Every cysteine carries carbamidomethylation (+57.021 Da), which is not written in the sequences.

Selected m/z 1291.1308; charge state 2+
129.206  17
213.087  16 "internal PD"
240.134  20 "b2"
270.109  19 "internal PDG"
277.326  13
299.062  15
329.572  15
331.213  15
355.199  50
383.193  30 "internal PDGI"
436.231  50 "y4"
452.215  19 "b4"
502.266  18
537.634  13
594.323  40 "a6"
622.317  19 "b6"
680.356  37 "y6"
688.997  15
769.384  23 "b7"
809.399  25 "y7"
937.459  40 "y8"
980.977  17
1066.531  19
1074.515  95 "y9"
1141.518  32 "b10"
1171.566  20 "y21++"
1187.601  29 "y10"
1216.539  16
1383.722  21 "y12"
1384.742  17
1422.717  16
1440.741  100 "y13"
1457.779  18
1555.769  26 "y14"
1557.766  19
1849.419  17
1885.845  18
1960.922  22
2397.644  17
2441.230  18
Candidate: [Gln->pyro-Glu]-QKPDGIFQEDGPVIHQEMIGGFR
Posterior probability: 99%
Elemental formula: C115H173N31O35S
Share of listed intensity explained: 63%
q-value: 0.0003
Species: Bos taurus
Precursor neutral mass: 2580.247 Da

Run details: Proteins were proteolysed with trypsin. Measured on Q Exactive.